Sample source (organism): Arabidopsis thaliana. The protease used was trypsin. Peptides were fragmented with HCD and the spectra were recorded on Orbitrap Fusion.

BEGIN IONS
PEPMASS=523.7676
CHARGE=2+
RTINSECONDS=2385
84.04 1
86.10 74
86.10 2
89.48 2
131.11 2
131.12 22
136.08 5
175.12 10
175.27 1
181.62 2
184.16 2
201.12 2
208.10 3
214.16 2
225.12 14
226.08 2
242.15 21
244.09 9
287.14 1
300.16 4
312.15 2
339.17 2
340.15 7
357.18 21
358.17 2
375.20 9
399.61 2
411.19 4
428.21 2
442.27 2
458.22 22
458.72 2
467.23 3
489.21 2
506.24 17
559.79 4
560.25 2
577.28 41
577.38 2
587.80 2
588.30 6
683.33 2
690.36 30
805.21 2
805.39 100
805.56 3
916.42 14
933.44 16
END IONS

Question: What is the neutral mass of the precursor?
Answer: A neutral mass of 1045.521 Da follows from (m/z − 1.00728) × 2.

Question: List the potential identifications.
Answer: IQDIAMAER (very high, 99%)

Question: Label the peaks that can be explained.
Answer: 805.39 = y7, 86.10 = immonium L/I, 577.28 = y5, 690.36 = y6, 458.22 = y8-18^2+, 357.18 = b3, 242.15 = b2, 506.24 = y4, 933.44 = y8, 225.12 = b2-17, 916.42 = y8-17, 175.12 = y1, 244.09 = int QD, 375.20 = y3, 340.15 = b3-17, 300.16 = int DIA, 467.23 = y8^2+, 214.16 = a2, 489.21 = y4-17, 358.17 = y3-17, 428.21 = int QDIA, 560.25 = y5-17, 339.17 = b3-18, 458.72 = y8-17^2+, 287.14 = y2-17, 84.04 = immonium E-18

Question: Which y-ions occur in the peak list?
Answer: y1, y3, y4, y5, y6, y7 and y8.